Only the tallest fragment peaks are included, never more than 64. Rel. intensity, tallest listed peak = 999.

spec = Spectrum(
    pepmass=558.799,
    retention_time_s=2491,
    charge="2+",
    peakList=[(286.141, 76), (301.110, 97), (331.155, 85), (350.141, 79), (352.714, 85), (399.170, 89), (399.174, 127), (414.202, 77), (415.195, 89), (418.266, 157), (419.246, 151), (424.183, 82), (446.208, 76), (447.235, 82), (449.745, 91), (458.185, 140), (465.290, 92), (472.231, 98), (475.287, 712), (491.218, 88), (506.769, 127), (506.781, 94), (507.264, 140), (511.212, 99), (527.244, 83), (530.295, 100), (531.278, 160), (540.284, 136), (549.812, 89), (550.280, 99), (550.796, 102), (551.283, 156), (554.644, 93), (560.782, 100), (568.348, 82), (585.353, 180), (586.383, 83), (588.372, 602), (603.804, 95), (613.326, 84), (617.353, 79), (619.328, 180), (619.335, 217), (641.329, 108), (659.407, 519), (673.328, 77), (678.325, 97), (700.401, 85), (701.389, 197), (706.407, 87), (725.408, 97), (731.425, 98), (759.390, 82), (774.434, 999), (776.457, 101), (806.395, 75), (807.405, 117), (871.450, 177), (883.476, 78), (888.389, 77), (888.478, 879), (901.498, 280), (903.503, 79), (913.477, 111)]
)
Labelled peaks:
418.266 → y4
475.287 → y5
588.372 → y6
659.407 → y7
774.434 → y8
888.478 → y9
458.185 → b4
871.450 → y9-NH3
511.212 → b5-H2O
550.280 → parent-NH3^2
Likeliest peptide: DLNDALGGLTK
Match confidence: 99%
Elemental formula: C47H81N13O18; Observed mass: 1115.583 Da

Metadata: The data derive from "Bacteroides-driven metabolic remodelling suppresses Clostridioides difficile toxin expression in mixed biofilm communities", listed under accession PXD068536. The sample is from Phocaeicola dorei CL02T00C15. The study asks how Bacteroides species change Clostridioides difficile toxin expression in mixed biofilms. Proteomics compares Phocaeicola (Bacteroides) dorei biofilms grown alone with biofilms co-cultured with C. difficile, three biological replicates each. Sample details: strain: CL02T00C15; medium: SAB+ broth. Proteins were cut into peptides with trypsin. The measurements were made on timsTOF Pro.